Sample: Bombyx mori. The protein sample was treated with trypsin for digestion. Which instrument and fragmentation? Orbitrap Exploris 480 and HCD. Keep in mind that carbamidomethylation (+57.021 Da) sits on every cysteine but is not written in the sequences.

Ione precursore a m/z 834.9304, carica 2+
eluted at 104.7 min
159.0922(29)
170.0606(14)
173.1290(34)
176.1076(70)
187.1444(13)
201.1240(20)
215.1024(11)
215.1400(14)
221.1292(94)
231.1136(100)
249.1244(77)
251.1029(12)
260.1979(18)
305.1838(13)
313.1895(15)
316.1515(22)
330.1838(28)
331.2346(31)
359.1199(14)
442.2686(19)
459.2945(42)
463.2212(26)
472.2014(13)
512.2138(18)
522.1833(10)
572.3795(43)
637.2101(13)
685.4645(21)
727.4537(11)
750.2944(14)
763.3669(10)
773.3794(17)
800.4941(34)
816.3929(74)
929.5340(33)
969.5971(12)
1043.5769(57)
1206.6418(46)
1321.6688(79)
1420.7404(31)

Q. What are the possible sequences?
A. FTVDYNEDIIQALK
Certainty: high

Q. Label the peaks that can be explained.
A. 231.1136: b2-H2O; 221.1292: a2; 1321.6688: y11; 249.1244: b2; 1043.5769: y9; 1206.6418: y10; 572.3795: y5; 459.2945: y4; 800.4941: y7; 173.1290: int TV-CO; 929.5340: y8; 331.2346: y3; 1420.7404: y12; 330.1838: b3-H2O; 463.2212: b4; 316.1515: int TVD; 685.4645: y6; 201.1240: int TV; 442.2686: y4-NH3; 260.1979: y2; 313.1895: int IQA; 359.1199: int NED; 215.1024: int VD; 522.1833: int DYNE

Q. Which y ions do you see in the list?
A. y2, y3, y4, y5, y6, y7, y8, y9, y10, y11 and y12.

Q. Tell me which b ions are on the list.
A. b2 and b4.